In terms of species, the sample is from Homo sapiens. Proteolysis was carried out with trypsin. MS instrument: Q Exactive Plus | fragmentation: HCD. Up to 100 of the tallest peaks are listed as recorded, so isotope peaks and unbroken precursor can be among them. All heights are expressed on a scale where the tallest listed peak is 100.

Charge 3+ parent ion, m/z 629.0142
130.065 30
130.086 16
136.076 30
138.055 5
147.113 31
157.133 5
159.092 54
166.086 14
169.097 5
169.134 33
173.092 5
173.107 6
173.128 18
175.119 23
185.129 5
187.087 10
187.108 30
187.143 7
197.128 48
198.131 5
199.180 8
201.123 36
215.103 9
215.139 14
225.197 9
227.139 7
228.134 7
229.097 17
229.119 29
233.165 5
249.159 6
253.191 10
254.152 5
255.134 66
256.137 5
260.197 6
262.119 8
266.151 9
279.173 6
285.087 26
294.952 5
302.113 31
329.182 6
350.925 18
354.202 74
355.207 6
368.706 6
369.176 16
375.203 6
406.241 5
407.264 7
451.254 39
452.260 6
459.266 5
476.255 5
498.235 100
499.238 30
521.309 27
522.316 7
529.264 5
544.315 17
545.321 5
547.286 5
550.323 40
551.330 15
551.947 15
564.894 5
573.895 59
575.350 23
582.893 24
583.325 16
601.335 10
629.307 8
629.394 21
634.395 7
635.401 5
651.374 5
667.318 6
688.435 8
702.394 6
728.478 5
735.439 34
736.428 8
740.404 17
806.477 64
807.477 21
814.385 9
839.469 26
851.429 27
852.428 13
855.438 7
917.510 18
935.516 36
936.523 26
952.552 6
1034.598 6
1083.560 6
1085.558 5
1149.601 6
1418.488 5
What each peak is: y1 147.113 | y2 260.197 | y3 407.264 | y4 521.309 | y5 634.395 | y6 735.439 | y7 806.477 | y8 935.516 | y9 1034.598 | y10 1149.601 | b2 255.134 | b3 354.202 | b4 451.254 | b5 550.323 | b7 851.429 | y1-NH3 130.086 | y8-H2O 917.510 | a2 227.139 | int(TLN) 329.182 | int(LNF) 375.203 | int(PVWD) 498.235 | imm W 159.092 | b2+i 256.137 | b3+i 355.207 | b4+i 452.260 | int(PVWD)+i 499.238 | y4+i 522.316 | b5+i 551.330 | y5+i 635.401 | y7+i 807.477 | b7+i 852.428 | y8+i 936.523
Hits: {"(+26)-LDVPVWDVEATLNFLK": "strong, 90%"}
Intensity explained: 47%; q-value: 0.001; Protein match: Sulfhydryl oxidase 1 (QSOX1, O00391); Location: 517-532; Organism: Homo sapiens